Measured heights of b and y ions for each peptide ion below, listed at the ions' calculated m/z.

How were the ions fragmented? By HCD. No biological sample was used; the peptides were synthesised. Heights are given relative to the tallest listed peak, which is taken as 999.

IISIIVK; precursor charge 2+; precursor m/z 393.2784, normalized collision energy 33
147.113 475 y1
227.175 137 b2
314.207 841 b3
336.736 24 y6^2+
359.265 353 y3
427.292 326 b4
559.381 999 y5
672.465 656 y6

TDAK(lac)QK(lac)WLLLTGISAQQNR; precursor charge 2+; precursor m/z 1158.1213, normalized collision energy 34
175.119 194 y1
217.082 63 b2
288.119 52 b3
289.162 72 y2
417.220 89 y3
488.235 279 b4
545.279 120 y4
616.294 190 b5
616.316 190 y5
703.348 534 y6
816.410 292 b6
873.454 797 y8
974.501 999 y9
1002.489 151 b7
1087.585 959 y10
1115.573 143 b8
1200.670 900 y11
1228.657 44 b9
1313.754 758 y12
1499.810 610 b12
1499.833 610 y13
1699.927 222 b14
1699.949 222 y14
1828.008 88 y15

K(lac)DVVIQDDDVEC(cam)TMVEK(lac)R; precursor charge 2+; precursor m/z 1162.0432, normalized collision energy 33
175.119 203 y1
316.150 476 b2
375.235 144 y2
415.219 999 b3
504.278 122 y3
514.287 301 b4
603.346 79 y4
734.387 72 y5

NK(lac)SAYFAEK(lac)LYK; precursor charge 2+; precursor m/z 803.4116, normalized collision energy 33
147.113 161 y1
310.176 158 y2
315.166 999 b2
402.198 134 b3
423.260 123 y3
473.235 51 b4
623.376 224 y4
636.299 48 b5
746.390 268 y11^2+
752.419 183 y5
823.456 319 y6
970.524 424 y7
1133.588 400 y8
1204.625 321 y9
1291.657 685 y10

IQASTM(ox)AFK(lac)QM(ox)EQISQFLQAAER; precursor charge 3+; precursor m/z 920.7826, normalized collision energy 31
175.119 453 y1
188.103 15 y3^2+
242.150 460 b2
304.162 389 y2
313.187 364 b3
375.199 300 y3
400.219 94 b4
446.236 348 y4
481.756 38 y8^2+
501.267 10 b5
525.272 21 y9^2+
533.766 54 b9^2+
574.294 510 y5
597.795 26 b10^2+
648.302 8 b6
687.378 226 y6
710.365 8 y12^2+
719.339 126 b7
834.447 411 y7
856.405 18 b14^2+
866.408 200 b8
947.970 11 y15^2+
962.505 282 y8
963.950 22 b16^2+
1037.485 105 b17^2+
1049.537 999 y9
1066.524 10 b9
1162.621 316 y10
1194.582 69 b10
1229.093 54 b21^2+
1290.680 210 y11
1419.723 103 y12
1470.660 42 b12
1566.758 46 y13
1694.817 8 y14

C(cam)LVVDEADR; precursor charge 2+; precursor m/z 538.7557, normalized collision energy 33
175.119 228 y1
274.122 522 b2
290.146 15 y2
361.183 87 y3
373.190 243 b3
472.259 7 b4
490.226 279 y4
605.253 363 y5
704.321 757 y6
803.389 999 y7
916.473 90 y8

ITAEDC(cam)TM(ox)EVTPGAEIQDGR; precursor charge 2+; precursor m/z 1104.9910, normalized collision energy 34
232.140 243 y2
347.167 96 y3
588.310 102 y5
717.353 103 y6
845.411 122 y8
942.464 999 y9
1043.512 558 y10
1142.580 211 y11
1271.623 156 y12

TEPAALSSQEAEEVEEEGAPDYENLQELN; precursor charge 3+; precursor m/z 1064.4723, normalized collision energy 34
133.061 999 y1
231.098 659 b2
246.145 398 y2
399.187 143 b4
470.225 556 b5
583.309 479 b6
670.341 241 b7
885.431 175 b9
1014.474 358 b10
1085.511 343 b11
1214.554 314 b12
1234.559 258 y10
1343.596 524 b13
1442.665 160 b14

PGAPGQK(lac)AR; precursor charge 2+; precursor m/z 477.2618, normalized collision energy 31
155.081 329 b2
175.119 146 y1
226.119 47 b3
287.669 2 y4^2+
316.180 2 y5^2+
323.171 3 b4
380.193 40 b5
390.206 8 b8^2+
400.225 999 y7^2+
428.735 298 y8^2+
446.272 163 y3
508.251 21 b6
574.331 218 y4
779.405 14 b8
799.442 201 y7
856.464 420 y8

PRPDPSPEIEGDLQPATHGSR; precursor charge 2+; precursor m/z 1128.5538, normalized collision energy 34
175.119 42 y1
254.161 132 b2
456.231 30 y4
466.241 999 b4
725.369 52 y7
876.421 36 b8
966.512 229 y9
1118.548 32 b10
1138.560 67 y11
1290.596 135 b12
1380.687 31 y13
1531.739 23 b14
1606.782 40 y15
1790.867 478 y17

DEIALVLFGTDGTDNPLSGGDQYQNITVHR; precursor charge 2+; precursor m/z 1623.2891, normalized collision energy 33
175.119 302 y1
245.077 403 b2
312.178 322 y2
358.161 568 b3
411.246 120 y3
429.198 999 b4
512.294 326 y4
542.282 583 b5
625.378 86 y5
641.350 530 b6
739.421 205 y6
754.435 143 b7
867.480 193 y7
899.945 92 y16^2+
1030.543 100 y8
1158.601 272 y9
1330.650 108 y11
1387.671 361 y12
1474.703 333 y13
1587.787 95 y14
1684.840 376 y15
1798.883 193 y16
1913.910 141 y17